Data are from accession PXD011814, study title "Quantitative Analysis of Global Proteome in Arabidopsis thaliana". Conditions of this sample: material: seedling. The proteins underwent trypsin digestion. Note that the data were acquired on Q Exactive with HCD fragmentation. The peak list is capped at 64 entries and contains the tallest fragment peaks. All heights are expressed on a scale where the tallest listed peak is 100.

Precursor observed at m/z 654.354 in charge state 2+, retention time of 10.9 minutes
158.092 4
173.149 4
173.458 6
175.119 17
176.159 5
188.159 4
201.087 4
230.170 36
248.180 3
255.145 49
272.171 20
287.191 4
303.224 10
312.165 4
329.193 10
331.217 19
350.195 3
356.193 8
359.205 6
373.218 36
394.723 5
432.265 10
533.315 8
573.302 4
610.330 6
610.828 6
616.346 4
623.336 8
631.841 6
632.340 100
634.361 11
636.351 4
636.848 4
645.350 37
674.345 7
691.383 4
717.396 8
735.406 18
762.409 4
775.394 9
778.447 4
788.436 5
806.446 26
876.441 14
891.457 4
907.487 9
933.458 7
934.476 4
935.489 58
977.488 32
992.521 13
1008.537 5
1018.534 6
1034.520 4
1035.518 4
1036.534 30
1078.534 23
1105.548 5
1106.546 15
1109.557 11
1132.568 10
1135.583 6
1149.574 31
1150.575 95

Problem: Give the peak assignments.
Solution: b7 (935.489) | y2-17 (255.145) | precursor-18^2+ (645.350) | intact tag (230.170) | y3 (373.218) | y9 (977.488) | b8 (1036.534) | b6 (806.446) | y2 (272.171) | b1 (331.217) | b5 (735.406) | y1 (175.119) | y8 (876.441) | b4 (634.361) | b2 (432.265) | a1 (303.224) | a7 (907.487) | y7 (775.394) | y3-17 (356.193) | b3 (533.315) | b5-18 (717.396) | y6 (674.345) | b6-18 (788.436) | a8 (1008.537) | b4-18 (616.346) | y5 (573.302) | y1-17 (158.092) | a6 (778.447) | int AE (201.087)

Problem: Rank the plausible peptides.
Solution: {"[TMT6plex]-TTTTTAETPR": "99%"}

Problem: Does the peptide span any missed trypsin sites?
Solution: Count: 0.

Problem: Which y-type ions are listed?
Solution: y1, y2, y3, y5, y6, y7, y8 and y9.